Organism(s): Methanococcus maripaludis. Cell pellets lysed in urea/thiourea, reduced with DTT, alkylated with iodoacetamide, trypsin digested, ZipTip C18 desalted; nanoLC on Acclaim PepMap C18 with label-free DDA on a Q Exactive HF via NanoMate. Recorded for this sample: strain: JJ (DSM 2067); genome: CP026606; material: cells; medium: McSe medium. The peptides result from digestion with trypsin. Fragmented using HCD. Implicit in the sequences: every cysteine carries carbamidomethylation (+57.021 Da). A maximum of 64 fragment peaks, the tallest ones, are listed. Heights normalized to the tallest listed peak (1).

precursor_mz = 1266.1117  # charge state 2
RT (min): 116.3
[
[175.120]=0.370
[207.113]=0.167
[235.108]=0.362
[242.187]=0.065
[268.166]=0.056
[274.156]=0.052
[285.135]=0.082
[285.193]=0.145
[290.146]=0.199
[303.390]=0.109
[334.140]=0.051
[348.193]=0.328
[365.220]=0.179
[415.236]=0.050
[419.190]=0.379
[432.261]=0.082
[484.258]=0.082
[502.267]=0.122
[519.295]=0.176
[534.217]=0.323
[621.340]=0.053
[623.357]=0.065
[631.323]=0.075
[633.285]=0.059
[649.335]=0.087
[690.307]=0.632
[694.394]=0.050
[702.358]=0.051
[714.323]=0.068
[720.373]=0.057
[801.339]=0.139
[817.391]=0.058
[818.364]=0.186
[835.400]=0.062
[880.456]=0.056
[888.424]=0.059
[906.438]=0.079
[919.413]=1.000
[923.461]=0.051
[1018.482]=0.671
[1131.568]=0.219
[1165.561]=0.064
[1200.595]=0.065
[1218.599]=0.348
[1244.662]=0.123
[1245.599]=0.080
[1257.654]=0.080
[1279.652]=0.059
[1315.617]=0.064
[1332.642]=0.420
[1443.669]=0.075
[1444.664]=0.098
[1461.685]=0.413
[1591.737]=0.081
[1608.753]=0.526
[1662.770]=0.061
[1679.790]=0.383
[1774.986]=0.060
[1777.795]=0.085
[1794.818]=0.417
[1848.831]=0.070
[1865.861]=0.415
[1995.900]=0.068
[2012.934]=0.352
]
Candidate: SFLK(carb)FADAFENSIVTQGVDEDR, fairly confident
Modified residues: carbamylation on K4
Elemental formula: C111H167N29O39
Precursor mass error: +4.4 ppm
Bond coverage: 20 of 21
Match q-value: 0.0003
Protein match: A-type ATP synthase subunit B (atpB, Q6LYE6)
Organism: Methanococcus maripaludis
Observed mass: 2530.209 Da
Residues whose order the peaks leave open: S1-F2
Identified fragments: 919.41 = y8 | 1018.48 = y9 | 690.31 = y6 | 1608.75 = y14 | 1332.64 = y12 | 1794.82 = y16 | 1865.86 = y17 | 1461.69 = y13 | 1679.79 = y15 | 419.19 = y3 | 175.12 = y1 | 235.11 = b2 | 2012.93 = y18 | 1218.60 = y11 | 348.19 = b3 | 534.22 = y4 | 1131.57 = y10 | 290.15 = y2 | 818.36 = y7 | 519.30 = b4 | 207.11 = a2 | 285.19 = int LK(carb) | 801.34 = y7-NH3 | 502.27 = b4-NH3 | 1444.66 = y13-NH3 | 649.34 = b5-NH3 | 1777.80 = y16-NH3 | 432.26 = int FLK(carb) | 1591.74 = y14-NH3 | 906.44 = b8-NH3 | 1443.67 = y13-H2O | 1848.83 = y17-NH3 | 1995.90 = y18-NH3 | 1200.60 = y11-H2O | 1315.62 = y12-NH3 | 835.40 = b7-NH3 | 1662.77 = y15-NH3 | 633.29 = y5 | 720.37 = b6-NH3 | 334.14 = int FAD | 923.46 = b8